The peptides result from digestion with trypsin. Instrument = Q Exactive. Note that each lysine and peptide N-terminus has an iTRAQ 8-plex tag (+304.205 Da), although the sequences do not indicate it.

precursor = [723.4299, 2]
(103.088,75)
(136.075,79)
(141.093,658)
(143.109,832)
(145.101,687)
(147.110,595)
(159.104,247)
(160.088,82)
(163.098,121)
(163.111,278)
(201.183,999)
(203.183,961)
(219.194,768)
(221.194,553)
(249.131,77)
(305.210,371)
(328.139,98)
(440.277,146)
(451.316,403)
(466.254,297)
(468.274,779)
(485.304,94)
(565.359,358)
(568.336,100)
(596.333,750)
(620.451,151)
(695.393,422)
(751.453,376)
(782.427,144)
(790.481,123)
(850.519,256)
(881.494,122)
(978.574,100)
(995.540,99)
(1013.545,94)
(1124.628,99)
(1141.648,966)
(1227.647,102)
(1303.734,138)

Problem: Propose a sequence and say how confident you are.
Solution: YQVSVNK (almost certain)

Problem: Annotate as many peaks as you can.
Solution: 136.08 -> Y immonium; 305.21 -> whole tag; 440.28 -> a1; 451.32 -> y1; 468.27 -> b1; 565.36 -> y2; 568.34 -> a2; 596.33 -> b2; 695.39 -> b3; 751.45 -> y4; 782.43 -> b4; 850.52 -> y5; 881.49 -> b5; 978.57 -> y6; 995.54 -> b6

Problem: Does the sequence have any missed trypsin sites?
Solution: No site was missed.

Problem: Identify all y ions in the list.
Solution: y1, y2, y4, y5 and y6.